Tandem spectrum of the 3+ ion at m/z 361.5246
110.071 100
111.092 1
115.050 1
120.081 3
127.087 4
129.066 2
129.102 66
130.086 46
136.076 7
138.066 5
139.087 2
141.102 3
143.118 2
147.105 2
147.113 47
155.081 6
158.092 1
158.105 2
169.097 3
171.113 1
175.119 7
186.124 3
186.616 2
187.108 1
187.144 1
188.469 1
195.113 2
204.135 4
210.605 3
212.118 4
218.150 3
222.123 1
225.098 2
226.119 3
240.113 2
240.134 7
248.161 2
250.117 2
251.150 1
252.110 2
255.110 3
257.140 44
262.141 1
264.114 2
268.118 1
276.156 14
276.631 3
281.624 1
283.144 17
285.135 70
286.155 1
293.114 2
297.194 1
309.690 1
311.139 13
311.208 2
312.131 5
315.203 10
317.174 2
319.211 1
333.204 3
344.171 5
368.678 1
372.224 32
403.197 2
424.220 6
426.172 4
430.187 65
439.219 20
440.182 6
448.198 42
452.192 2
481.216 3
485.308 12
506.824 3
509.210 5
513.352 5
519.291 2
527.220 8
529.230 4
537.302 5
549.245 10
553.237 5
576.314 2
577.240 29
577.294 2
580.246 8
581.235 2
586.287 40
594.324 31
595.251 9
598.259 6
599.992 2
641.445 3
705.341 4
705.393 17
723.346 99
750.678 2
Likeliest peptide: SSHNTAIGPAK
Match confidence: 99%
Modified residues: none
Chemical formula: C45H75N15O16
Precursor error: +0.3 ppm
Matched intensity: 35%
Bonds covered: 8 of 10
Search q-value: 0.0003
Identified fragments: 110.071 immonium H, 129.102 y1-H2O, 130.086 y1-NH3, 147.113 y1, 158.105 y3(2+), 186.616 y4(2+), 218.150 y2, 226.119 internal GPA, 255.110 b5-H2O(2+), 264.114 b5(2+), 297.194 y3-H2O, 312.131 b3, 315.203 y3, 372.224 y4, 426.172 b4, 485.308 y5, 509.210 b5-H2O, 527.220 b5, 580.246 b6-H2O, 581.235 b6-NH3, 598.259 b6
Probably co-isolated: KGIGYGK/2 at m/z 361.71, with 186.124 b2, 204.135 y2, 424.220 y4, 519.291 b5, 537.302 y5, 576.314 b6, 594.324 y6

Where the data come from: The enzyme used for digestion was trypsin. These spectra were measured on Orbitrap Exploris 480.